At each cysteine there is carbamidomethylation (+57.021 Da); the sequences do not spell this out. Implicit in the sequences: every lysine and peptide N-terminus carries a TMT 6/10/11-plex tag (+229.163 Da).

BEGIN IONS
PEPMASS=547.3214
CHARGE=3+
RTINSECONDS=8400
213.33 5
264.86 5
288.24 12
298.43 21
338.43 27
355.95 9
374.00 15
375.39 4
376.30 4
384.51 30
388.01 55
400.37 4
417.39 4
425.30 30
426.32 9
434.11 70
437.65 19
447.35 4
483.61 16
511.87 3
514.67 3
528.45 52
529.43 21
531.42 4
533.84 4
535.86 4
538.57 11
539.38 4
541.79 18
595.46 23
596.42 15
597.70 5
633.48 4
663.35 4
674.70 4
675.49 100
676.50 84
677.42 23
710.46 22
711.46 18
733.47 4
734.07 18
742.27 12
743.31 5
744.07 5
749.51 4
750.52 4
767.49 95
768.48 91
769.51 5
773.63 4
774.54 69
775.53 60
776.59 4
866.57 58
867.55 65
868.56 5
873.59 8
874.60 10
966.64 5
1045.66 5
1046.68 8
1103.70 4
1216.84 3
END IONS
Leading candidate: GLQFVVGDGLHLR [0.99]
Modifications: only the fixed ones
Formula: C72[13C]4H123N20[15N]O19
Calculated monoisotopic mass: 1638.9409 Da
Backbone bonds with an ion: 11 of 12
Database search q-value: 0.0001
Organism: Homo sapiens
Measured neutral mass: 1638.942 Da
Residues whose order the peaks leave open: G1-L2
Annotated peaks: 213.33 [y_3++], 288.24 [y_2], 298.43 [y_5++], 338.43 [b_4++], 355.95 [y_6++], 375.39 [y_7-H2O++], 384.51 [y_7++], 388.01 [b_5++], 400.37 [b_2], 425.30 [y_3], 426.32 [y_3 iso1], 434.11 [y_8++], 437.65 [b_6++], 483.61 [y_9++], 528.45 [b_3], 529.43 [b_3 iso1], 538.57 [y_4], 539.38 [y_4 iso1], 595.46 [y_5], 675.49 [b_4], 710.46 [y_6], 733.47 [b_12++], 749.51 [y_7-H2O], 767.49 [y_7], 774.54 [b_5], 866.57 [y_8], 873.59 [b_6], 1045.66 [b_8]

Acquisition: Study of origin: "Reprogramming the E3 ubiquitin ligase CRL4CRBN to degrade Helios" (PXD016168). Sample: Homo sapiens. Experimental condition: run type: fraction series; strain: Jurkat; material: cells; health: T-cell acute lymphoblastic leukemia cell line; time: 4 hours; tmt channels: vehicle (DMSO) x3, ALV1 1 µM, ALV2 1 µM; fraction: 12. Digestion enzyme: trypsin. Peptides were fragmented with CID and the spectra were recorded on Orbitrap Fusion Lumos. Expect fragment mass errors of up to 0.5 m/z.